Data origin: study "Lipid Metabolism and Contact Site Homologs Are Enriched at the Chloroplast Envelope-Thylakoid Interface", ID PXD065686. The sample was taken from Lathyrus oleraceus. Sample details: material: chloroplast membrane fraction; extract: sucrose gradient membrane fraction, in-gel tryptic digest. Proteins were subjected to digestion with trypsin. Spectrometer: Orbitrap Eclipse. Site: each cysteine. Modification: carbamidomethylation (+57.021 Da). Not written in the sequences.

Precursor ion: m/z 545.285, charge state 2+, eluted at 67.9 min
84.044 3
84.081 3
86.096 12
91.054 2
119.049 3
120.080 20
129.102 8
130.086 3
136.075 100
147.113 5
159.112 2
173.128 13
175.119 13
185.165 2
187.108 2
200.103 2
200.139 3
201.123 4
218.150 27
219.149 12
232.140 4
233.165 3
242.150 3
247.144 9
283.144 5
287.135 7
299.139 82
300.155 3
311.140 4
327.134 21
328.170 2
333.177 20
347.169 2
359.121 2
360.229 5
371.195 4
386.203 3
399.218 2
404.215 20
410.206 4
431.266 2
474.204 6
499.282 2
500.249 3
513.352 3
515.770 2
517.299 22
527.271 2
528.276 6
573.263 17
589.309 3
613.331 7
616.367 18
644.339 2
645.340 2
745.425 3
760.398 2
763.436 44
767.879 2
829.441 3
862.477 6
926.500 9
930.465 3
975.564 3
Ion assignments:
147.113 → y1
218.150 → y2
333.177 → y3
404.215 → y4
517.299 → y5
616.367 → y6
763.436 → y7
926.500 → y8
327.134 → b2
474.204 → b3
129.102 → y1-18
130.086 → y1-17
200.139 → y2-18
201.123 → y2-17
386.203 → y4-18
299.139 → a2
219.149 → internal-FV-28
247.144 → internal-FV
283.144 → internal-YF-28
300.155 → internal-IAN(deam)
311.140 → internal-YF
360.229 → internal-FVI
371.195 → internal-IAN(deam)A
410.206 → internal-YFV
431.266 → internal-FVIA
84.081 → immonium K-17
86.096 → immonium L/I
120.080 → immonium F
136.075 → immonium Y
Candidate sequences:
  YYFVIAN(deam)AK (confident, 99%)
PTMs: deamidation on N7 | Formula: C54H76N10O14 | Calculated monoisotopic mass: 1088.5542 Da | Backbone bonds with an ion: 8 of 8 | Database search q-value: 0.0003 | Protein's organism: Pisum sativum | Precursor neutral mass: 1088.555 Da | Stretches of unproven order: none